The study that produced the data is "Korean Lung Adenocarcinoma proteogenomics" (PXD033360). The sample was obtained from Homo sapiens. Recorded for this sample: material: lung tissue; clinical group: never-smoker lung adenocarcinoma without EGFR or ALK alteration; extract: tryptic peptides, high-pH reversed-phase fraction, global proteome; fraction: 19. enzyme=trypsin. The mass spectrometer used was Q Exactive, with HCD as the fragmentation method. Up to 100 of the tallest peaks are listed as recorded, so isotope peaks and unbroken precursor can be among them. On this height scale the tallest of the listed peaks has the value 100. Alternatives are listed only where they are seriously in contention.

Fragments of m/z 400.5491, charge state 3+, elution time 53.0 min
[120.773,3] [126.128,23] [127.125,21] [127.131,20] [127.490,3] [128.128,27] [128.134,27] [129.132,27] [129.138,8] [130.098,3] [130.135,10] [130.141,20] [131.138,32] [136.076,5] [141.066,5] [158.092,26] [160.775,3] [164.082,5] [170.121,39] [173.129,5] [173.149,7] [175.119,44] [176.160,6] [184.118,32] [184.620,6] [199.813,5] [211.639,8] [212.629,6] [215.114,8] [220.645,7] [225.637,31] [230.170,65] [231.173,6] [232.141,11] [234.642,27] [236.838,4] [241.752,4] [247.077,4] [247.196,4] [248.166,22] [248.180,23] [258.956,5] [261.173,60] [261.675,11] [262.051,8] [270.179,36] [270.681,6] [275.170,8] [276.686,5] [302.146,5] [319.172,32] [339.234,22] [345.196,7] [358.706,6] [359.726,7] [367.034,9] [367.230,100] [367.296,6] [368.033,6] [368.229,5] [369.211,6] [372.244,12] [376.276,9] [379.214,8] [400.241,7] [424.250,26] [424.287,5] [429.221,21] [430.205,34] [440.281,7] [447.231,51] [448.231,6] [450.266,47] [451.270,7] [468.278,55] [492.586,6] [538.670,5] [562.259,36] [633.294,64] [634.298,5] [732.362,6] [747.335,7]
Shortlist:
  [TMT6plex]-HTVADQSGR | 0.99
Modifications: a TMT 6/10/11-plex tag on the N-terminus
Theoretical neutral mass: 1198.6257 Da
Mass error: -0.2 ppm
Intensity explained: 69%
Bonds covered: 8 of 8
Taxon: Homo sapiens
Order taken from the database: none
Fragment annotation: {"126.128": "tag reporter", "127.125": "tag reporter", "127.131": "tag reporter", "128.128": "tag reporter", "128.134": "tag reporter", "129.132": "tag reporter", "129.138": "tag reporter", "130.135": "tag reporter", "130.141": "tag reporter", "131.138": "tag reporter", "158.092": "y1-NH3", "175.119": "y1", "184.118": "b1^2", "184.620": "b1^2 iso1", "215.114": "y2-NH3", "225.637": "b2-H2O^2", "230.170": "cleaved tag", "231.173": "cleaved tag iso1", "232.141": "y2", "234.642": "b2^2", "275.170": "b3-H2O^2", "302.146": "y3-NH3", "319.172": "y3", "339.234": "a1", "367.230": "b1", "368.229": "b1 iso1", "429.221": "y4-H2O", "430.205": "y4-NH3", "440.281": "a2", "447.231": "y4", "448.231": "y4 iso1", "450.266": "b2-H2O", "451.270": "b2-H2O iso1", "468.278": "b2", "562.259": "y5", "633.294": "y6", "634.298": "y6 iso1", "732.362": "y7"}